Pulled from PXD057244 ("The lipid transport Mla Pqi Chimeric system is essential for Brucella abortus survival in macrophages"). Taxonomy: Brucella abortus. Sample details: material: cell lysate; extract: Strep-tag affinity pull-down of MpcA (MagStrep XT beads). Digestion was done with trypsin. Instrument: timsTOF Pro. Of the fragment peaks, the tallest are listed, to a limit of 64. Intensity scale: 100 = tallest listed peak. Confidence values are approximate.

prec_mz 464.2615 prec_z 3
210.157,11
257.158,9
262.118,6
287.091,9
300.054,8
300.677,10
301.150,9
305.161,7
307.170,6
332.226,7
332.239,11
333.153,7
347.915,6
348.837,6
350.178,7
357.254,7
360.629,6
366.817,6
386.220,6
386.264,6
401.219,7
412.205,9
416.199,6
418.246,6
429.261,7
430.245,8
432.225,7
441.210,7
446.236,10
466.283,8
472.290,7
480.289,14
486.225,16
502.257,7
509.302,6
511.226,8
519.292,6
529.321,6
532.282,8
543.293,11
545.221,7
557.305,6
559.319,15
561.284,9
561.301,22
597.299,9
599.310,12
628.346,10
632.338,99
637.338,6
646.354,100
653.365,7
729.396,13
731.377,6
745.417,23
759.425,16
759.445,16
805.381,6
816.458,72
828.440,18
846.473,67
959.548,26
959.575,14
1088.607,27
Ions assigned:
- 332.226: y3 +GKK
- 561.301: y5 +ND
- 632.338: y6 +A
- 745.417: y7 +I
- 846.473: y8 +T
- 959.548: y9 +L
- 480.289: y9²⁺
- 432.225: b5
- 646.354: b7 +LT
- 759.445: b8 +I
- 543.293: y5-H2O
- 1088.607: y10-H2O
- 637.338: y13-H2O²⁺
- 628.346: b7-H2O
- 262.118: internal GGF
- 301.150: internal DGK
Suggested sequence: VAGGFLTIANDGKK - 0.90
PTMs: none
Elemental formula: C62H103N17O19
Calculated mass: 1389.7616 Da
Precursor error: +0.8 ppm
Intensity explained: 49%
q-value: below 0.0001